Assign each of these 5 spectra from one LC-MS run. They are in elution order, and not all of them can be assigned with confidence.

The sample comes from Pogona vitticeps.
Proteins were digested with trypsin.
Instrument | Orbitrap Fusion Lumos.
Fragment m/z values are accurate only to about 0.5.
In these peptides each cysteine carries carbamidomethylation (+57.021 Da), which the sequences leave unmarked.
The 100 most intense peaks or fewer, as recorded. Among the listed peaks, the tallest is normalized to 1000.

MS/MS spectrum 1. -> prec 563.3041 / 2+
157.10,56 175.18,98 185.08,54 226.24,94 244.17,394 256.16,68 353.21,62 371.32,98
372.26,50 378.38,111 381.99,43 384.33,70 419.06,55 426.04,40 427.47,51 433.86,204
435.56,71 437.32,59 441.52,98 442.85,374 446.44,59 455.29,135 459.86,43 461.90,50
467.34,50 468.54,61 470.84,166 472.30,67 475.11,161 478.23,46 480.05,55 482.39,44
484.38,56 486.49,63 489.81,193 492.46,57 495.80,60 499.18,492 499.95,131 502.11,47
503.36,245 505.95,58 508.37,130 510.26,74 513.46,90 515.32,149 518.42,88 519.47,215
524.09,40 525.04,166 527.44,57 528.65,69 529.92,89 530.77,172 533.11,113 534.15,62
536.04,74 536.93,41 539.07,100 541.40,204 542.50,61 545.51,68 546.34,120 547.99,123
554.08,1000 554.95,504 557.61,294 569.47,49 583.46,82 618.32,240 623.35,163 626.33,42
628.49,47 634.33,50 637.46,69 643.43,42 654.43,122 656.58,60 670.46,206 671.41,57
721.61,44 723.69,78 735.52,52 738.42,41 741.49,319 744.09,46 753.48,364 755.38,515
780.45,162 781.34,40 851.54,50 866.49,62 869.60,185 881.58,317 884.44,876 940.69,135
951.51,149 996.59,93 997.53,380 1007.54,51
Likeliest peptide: ERSPSPPSLR (0.55)
Precursor neutral mass: 1124.594 Da
Peak annotations:
  175.18 y1 +R
  472.30 y4 +PSL
  569.47 y5 +P
  753.48 y7 +PS
  996.59 y9 +RS
  499.18 y9^2
  654.43 b6
  951.51 b9 +PSL
  157.10 y1-H2O
  455.29 y4-NH3
  554.08 parent-H2O^2

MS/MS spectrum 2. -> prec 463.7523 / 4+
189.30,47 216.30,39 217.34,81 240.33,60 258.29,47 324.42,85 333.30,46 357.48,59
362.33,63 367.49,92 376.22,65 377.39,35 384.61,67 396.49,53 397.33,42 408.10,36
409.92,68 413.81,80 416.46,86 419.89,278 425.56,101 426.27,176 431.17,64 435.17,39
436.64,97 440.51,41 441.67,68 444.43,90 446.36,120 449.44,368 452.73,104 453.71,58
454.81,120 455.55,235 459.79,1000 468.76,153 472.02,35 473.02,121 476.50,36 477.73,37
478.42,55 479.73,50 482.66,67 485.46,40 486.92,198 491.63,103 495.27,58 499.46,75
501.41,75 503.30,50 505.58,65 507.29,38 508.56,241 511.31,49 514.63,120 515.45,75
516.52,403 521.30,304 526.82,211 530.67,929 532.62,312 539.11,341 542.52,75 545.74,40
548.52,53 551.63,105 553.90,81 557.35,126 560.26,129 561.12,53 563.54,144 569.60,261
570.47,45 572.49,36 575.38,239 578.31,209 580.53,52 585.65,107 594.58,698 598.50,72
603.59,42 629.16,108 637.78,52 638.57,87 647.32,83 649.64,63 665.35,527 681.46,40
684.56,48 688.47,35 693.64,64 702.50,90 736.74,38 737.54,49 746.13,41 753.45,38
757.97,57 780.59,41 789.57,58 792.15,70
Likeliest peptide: not identified
Precursor neutral mass: 1850.980 Da

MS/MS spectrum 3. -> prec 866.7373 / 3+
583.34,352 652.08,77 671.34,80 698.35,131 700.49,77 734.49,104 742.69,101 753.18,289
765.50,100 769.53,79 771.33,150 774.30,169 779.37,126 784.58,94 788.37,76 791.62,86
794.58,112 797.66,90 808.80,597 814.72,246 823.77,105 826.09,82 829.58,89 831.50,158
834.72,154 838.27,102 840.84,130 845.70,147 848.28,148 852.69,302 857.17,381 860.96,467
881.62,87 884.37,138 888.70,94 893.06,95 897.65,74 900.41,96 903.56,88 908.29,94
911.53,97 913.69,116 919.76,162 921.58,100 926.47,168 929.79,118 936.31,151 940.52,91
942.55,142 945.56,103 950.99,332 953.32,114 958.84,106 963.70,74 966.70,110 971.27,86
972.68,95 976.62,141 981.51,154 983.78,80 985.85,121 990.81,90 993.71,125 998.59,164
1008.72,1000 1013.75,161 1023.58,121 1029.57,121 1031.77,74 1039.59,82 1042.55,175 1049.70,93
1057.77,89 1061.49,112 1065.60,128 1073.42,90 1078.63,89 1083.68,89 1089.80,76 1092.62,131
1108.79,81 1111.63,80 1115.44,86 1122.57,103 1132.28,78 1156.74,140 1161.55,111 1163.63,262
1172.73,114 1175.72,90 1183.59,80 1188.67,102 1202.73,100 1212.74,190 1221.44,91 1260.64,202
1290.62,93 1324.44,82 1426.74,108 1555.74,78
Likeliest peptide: SAPPARGPPPSYGGSSRYDDYGSTR (0.90)
Calculated mass: 2597.1895 Da
Bonds covered: 8 of 24
Precursor neutral mass: 2597.190 Da
Peak annotations:
  583.34 y5
  698.35 y6 +D
  1132.28 y9 +RYD
  981.51 y18^2
  734.49 b8
  831.50 b9 +P
  950.99 b19^2
  1008.72 b20^2 +D
  1089.80 b21^2 +Y
  1212.74 b24^2 +GST
  808.80 b24^3
  884.37 y16^2 or b18-H2O^2
  860.96 parent-H2O^3

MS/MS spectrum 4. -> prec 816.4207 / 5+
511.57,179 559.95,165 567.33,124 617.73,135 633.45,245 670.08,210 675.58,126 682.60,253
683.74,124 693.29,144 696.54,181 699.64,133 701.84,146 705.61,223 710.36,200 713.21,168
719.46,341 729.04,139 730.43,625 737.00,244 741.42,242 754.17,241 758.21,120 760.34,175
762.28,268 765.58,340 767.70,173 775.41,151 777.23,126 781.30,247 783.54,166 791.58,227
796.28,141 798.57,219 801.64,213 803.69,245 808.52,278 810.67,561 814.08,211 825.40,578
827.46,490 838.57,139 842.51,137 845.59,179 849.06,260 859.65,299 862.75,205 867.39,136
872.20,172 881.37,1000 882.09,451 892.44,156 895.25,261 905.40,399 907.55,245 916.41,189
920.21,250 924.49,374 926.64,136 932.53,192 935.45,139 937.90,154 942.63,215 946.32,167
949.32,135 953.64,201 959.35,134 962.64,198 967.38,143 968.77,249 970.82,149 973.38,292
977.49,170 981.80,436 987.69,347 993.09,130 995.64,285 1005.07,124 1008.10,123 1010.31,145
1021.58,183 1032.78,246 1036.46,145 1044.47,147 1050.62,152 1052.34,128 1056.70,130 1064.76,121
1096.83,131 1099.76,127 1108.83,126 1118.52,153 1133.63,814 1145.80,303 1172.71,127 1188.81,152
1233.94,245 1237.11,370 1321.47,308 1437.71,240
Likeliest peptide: no confident match
Precursor neutral mass: 4077.067 Da

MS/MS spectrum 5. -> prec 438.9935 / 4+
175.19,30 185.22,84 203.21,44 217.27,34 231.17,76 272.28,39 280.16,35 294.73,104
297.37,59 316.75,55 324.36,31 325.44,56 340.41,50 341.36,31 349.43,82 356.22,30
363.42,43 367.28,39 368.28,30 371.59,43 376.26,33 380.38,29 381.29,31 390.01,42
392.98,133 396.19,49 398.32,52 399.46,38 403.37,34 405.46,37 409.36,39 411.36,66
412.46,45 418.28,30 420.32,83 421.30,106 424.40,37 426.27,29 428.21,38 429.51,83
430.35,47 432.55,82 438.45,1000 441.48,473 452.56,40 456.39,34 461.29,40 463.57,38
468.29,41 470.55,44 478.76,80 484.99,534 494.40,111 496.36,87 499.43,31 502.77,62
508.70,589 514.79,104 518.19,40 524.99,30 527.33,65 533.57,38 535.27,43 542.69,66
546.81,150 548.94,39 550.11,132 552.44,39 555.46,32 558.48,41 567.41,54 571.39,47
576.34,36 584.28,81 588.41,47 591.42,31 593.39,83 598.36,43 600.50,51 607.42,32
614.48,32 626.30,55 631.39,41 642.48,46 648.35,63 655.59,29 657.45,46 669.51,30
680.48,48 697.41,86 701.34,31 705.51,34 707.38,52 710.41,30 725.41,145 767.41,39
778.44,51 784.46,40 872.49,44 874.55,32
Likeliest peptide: unidentified
Precursor neutral mass: 1751.945 Da